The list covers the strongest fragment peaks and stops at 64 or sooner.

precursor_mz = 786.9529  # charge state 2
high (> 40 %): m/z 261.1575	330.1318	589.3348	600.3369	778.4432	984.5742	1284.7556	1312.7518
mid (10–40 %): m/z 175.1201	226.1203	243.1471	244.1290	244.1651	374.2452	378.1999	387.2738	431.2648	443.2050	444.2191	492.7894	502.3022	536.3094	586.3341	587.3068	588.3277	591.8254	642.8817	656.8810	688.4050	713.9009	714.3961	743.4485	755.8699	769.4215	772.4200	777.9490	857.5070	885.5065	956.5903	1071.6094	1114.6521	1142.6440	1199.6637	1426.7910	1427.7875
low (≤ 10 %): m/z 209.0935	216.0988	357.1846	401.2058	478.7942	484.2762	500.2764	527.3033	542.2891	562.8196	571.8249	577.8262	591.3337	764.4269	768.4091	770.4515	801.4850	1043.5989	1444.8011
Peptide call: RAEMVK[Carbamidomethyl]LVSAGINK (high, 90%)
Modifications: carbamidomethylation on K6; Chemical formula: C67H121N21O20S; Calculated mass: 1571.8817 Da; Precursor neutral mass: 1571.891 Da; Stretches of unproven order: R1-V5
Explained peaks:
261.1575 y2
374.2452 y3
431.2648 y4
502.3022 y5
589.3348 y6
688.4050 y7
801.4850 y8
587.3068 b5
772.4200 b6
885.5065 b7
984.5742 b8
492.7894 b8++
1071.6094 b9
536.3094 b9++
1142.6440 b10
571.8249 b10++
1199.6637 b11
600.3369 b11++
1312.7518 b12
656.8810 b12++
1426.7910 b13
713.9009 b13++
243.1471 y2-H2O
244.1290 y2-NH3
484.2762 b8-NH3++
527.3033 b9-H2O++
562.8196 b10-H2O++
591.3337 b11-H2O++
591.8254 b11-NH3++
857.5070 a7
1114.6521 a10
1284.7556 a12
777.9490 prec-H2O++
778.4432 prec-NH3++
216.0988 internal-SAG
714.3961 b13++ iso1
1427.7875 b13 iso1

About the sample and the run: Material from Bombyx mori was analysed. Recorded for this sample: material: whole animal; time: egg, freshly laid (white); stage: egg. The digesting enzyme was trypsin. Acquisition: HCD on Orbitrap Exploris 480.